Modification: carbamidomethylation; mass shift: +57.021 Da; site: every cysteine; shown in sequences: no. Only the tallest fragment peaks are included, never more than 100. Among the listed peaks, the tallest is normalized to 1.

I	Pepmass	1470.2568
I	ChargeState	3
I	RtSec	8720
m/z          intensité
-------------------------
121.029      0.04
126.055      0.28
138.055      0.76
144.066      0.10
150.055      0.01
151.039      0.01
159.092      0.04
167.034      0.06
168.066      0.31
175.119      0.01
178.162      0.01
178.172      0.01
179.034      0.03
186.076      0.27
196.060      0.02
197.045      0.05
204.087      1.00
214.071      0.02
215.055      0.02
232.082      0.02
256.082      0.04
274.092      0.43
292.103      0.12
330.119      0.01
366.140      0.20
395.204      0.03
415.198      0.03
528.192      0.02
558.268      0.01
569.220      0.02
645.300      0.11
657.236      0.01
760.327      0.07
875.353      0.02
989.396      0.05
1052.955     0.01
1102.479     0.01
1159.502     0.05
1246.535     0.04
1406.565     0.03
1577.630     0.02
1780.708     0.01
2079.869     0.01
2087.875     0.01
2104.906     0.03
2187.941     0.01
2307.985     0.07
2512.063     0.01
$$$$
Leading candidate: LDWLGNCSGLNDDSYGYR with an N-glycan of about 2304 Da, composition not settled
How sure: 90%
Annotation: 138.055: oxonium HexNAc fragment, 144.066: oxonium HexNAc fragment, 159.092: immonium W, 168.066: oxonium HexNAc-2H2O, 175.119: y1, 186.076: oxonium HexNAc-H2O, 204.087: oxonium HexNAc, 274.092: oxonium NeuAc-H2O, 292.103: oxonium NeuAc, 366.140: oxonium HexHexNAc, 395.204: y3, 415.198: b3, 528.192: oxonium Hex2HexNAc, 558.268: y4, 645.300: y5, 657.236: oxonium HexHexNAcNeuAc, 760.327: y6, 875.353: y7, 989.396: y8, 1052.955: Y0++, 1102.479: y9, 1159.502: y10, 1246.535: y11, 1406.565: y12, 1577.630: y14, 2104.906: Y0, 2307.985: Y1

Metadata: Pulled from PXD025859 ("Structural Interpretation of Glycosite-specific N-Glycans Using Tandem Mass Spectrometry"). Recorded for this sample: organism: Mus musculus; material: brain; treatment: untreated; extract: C18 desalting, MAX then HILIC glycopeptide enrichment. Cleavage enzyme: trypsin. Mass spectrometer: Orbitrap Fusion Lumos. Fragmentation method: HCD.